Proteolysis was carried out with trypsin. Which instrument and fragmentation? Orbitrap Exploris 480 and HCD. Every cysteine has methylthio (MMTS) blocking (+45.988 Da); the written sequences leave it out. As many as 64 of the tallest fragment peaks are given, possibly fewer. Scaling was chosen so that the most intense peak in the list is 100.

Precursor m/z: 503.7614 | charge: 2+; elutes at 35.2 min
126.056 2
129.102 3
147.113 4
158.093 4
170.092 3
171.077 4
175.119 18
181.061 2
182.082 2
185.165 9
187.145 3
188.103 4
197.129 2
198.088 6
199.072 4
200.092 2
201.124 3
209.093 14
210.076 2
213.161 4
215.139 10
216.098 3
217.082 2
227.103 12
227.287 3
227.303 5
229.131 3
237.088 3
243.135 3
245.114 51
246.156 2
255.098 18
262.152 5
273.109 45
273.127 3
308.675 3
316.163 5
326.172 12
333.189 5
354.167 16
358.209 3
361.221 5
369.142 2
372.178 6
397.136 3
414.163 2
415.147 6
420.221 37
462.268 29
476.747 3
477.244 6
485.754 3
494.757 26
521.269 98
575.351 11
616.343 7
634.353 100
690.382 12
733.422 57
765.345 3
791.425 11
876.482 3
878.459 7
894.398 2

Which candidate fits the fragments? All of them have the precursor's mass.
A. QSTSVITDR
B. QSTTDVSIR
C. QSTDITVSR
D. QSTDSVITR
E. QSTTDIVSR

It is C, QSTDITVSR. Tally of matched b and y ions: 5 for A, 5 for B, 9 for C, 6 for D and 7 for E.

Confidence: 99%
Ions assigned: y(1) +R 175.12, y(2) +S 262.15, y(3) +V 361.22, y(4) +T 462.27, y(5) +I 575.35, y(6) +D 690.38, y(7) +T 791.43, y(8) +S 878.46, b(2) +QS 216.10, y(1)-NH3 158.09, b(2)-H2O 198.09, b(2)-NH3 199.07, b(4)-H2O 414.16, b(4)-NH3 415.15, a(2) 188.10, precursor-H2O^2 494.76